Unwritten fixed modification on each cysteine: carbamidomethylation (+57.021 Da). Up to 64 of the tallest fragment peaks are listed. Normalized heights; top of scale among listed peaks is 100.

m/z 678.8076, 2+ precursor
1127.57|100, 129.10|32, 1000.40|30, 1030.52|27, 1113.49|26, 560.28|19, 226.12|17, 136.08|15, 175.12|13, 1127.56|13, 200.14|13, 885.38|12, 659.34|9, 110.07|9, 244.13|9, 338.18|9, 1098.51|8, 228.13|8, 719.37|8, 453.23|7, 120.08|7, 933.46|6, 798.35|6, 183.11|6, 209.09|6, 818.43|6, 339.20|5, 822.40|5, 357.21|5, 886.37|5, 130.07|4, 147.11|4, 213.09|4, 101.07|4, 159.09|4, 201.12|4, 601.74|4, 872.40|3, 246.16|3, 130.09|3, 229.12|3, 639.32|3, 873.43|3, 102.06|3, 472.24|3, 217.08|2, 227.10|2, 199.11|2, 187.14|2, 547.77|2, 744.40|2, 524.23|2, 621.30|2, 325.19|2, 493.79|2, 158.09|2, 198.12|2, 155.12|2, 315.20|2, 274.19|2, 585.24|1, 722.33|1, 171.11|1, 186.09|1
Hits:
  DKLDSTEDFMR, 0.99
Calculated monoisotopic mass: 1355.6027 Da | Backbone bonds with an ion: 7 of 10 | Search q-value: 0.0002 | Protein match: C2 domain-containing protein (Tb04.29M18.770, Q583I5) | Residues: 525-535 | Species: Trypanosoma brucei
Peaks accounted for: 102.06 (imm(E)) | 120.08 (imm(F)) | 158.09 (y1-NH3) | 175.12 (y1) | 226.12 (b2-H2O) | 227.10 (b2-NH3) | 244.13 (b2) | 339.20 (b3-H2O) | 357.21 (b3) | 453.23 (y3) | 472.24 (b4) | 621.30 (y10++) | 798.35 (y6) | 885.38 (y7) | 1000.40 (y8) | 1113.49 (y9)

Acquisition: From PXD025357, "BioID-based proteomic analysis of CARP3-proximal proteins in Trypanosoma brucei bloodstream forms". Sampled organism(s): Trypanosoma brucei. Digested with trypsin. Which instrument? Q Exactive. These are deconvoluted peaks, so an ion of higher charge, the precursor included, can appear at its 1+ m/z.